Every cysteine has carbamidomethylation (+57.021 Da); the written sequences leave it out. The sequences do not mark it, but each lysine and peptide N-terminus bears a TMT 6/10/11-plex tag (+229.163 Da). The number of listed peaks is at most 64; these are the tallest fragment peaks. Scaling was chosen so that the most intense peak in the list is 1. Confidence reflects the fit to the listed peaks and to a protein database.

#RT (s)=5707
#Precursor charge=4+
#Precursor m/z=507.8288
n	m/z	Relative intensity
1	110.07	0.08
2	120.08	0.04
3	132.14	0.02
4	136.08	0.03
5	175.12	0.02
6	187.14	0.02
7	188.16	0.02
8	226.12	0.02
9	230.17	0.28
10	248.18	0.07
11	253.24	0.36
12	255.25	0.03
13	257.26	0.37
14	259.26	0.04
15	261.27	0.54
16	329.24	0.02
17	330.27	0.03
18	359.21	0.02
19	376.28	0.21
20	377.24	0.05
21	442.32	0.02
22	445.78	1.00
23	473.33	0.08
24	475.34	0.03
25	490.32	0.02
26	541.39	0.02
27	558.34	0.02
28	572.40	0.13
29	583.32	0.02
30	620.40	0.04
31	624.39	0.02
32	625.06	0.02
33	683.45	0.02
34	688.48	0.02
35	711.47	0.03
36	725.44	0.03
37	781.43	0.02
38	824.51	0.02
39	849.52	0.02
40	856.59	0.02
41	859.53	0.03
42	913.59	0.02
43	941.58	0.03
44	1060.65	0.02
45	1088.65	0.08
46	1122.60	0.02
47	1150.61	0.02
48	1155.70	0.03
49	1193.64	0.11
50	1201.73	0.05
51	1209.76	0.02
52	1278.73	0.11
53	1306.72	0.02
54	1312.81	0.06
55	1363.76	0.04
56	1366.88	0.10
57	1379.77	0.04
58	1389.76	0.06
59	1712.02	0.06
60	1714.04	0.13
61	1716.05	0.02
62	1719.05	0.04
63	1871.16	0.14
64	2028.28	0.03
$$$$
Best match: EKPQFIVRPVK
Confidence: 0.90
Modifications: only the fixed ones
Theoretical neutral mass: 2027.2864 Da
Matched intensity: 19%
Bond coverage: 7 of 10
Protein's organism: Mytilus galloprovincialis
Measured neutral mass: 2027.286 Da
Peaks accounted for: immonium F at 120.08, intact tag at 230.17, b1 at 359.21, y1 at 376.28, y2 at 475.34, y3 at 572.40, a2 at 688.48, y4-17 at 711.47, a4 at 913.59, b4 at 941.58, a5 at 1060.65, b5 at 1088.65, b6 at 1201.73, parent at 2028.28

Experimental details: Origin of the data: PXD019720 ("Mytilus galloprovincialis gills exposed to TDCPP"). The material is from Mytilus galloprovincialis. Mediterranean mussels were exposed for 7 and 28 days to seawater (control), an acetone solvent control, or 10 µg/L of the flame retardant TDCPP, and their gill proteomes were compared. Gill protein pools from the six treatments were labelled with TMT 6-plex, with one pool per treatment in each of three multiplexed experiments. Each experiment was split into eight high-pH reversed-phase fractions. The sample: run type: fraction series; material: gills; mixed conditions: control, solvent control (acetone) and TDCPP 10 µg/L at 7 and 28 days; extract: high pH reversed-phase peptide fraction; fraction: fraction 8. The peptides come from proteins digested with trypsin. Data were collected on LTQ Orbitrap Elite.